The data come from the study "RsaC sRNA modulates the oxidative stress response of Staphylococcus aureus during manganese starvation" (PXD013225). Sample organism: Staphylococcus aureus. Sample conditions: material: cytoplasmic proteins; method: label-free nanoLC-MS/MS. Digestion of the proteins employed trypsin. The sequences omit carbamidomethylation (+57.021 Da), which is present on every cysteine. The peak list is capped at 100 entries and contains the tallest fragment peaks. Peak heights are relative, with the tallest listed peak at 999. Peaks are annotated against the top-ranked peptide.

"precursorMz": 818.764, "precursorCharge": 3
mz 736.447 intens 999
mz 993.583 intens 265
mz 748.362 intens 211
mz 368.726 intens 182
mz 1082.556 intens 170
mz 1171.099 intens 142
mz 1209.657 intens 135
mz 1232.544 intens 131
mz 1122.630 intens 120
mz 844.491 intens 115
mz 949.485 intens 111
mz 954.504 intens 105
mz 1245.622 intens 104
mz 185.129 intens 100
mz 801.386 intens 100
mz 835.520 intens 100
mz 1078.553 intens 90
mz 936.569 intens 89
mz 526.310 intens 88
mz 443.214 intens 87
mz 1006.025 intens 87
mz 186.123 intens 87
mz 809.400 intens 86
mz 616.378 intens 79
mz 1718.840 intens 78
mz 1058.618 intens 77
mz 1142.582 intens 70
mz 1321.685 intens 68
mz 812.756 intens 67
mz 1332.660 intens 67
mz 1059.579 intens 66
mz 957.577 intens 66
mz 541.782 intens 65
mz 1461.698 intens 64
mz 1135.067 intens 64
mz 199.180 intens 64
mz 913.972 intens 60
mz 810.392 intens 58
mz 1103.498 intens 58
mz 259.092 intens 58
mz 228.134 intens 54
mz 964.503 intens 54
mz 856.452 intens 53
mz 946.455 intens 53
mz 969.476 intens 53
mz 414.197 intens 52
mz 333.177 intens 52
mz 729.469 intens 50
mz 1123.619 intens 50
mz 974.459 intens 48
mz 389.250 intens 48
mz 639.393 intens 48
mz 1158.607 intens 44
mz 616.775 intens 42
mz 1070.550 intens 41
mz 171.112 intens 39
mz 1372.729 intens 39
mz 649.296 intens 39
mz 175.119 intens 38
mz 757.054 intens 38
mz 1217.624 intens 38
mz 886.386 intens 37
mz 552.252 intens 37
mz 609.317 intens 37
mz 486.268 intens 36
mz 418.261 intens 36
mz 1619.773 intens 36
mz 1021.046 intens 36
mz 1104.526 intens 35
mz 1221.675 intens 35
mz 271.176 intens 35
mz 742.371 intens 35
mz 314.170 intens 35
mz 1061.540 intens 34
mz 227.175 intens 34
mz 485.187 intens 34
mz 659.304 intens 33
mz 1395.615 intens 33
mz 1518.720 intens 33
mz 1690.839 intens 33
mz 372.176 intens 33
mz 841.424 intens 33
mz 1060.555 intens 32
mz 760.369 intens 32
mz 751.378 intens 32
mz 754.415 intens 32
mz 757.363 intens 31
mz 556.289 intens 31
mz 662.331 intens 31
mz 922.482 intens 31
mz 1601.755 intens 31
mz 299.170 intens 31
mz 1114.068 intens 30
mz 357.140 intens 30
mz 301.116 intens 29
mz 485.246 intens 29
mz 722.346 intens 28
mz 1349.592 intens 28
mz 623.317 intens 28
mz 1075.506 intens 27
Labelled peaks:
- 175.119: y1 +R
- 389.250: y3 +TL
- 526.310: y4 +H
- 639.393: y5 +L
- 736.447: y6 +P
- 368.726: y6^2+
- 835.520: y7 +V
- 418.261: y7^2+
- 936.569: y8 +T
- 993.583: y9 +G
- 1122.630: y10 +E
- 1209.657: y11 +S
- 1372.729: y12 +Y
- 964.503: y17^2+
- 1021.046: y18^2+ +I
- 1078.553: y19^2+ +D
- 1114.068: y20^2+ +A
- 1142.582: y21^2+ +G
- 1171.099: y22^2+ +G
- 171.112: b2 +LG
- 228.134: b3 +G
- 299.170: b4 +A
- 414.197: b5 +D
- 754.415: b8 +IAR
- 954.504: b10 +AE
- 1082.556: b11 +Q
- 541.782: b11^2+
- 1245.622: b12 +Y
- 623.317: b12^2+
- 1332.660: b13 +S
- 1461.698: b14 +E
- 1518.720: b15 +G
- 1619.773: b16 +T
- 810.392: b16^2+
- 1718.840: b17 +V
- 271.176: y2-NH3
- 186.123: y3-H2O^2+
- 742.371: y13-NH3^2+
- 722.346: b14-H2O^2+
- 1601.755: b16-H2O
- 801.386: b16-H2O^2+
- 1217.624: a12
- 1690.839: a17
- 812.756: prec-H2O^3+
- 185.129: internal IA
- 301.116: internal GGAD
- 485.246: internal RAEQ
Candidate peptides: {"LGGADIARAEQYSEGTVPLHTLR": "firm"}
Molecular formula: C106H172N32O35; Theoretical neutral mass: 2453.2663 Da; Share of listed intensity explained: 60%; Backbone bonds with an ion: 19 of 22; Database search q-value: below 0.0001; Source protein: Small ribosomal subunit protein uS3 (rpsC, P66552); Residues: 156-178; Observed mass: 2453.270 Da; Order taken from the database: A7-R8, A9-E10, T21-L22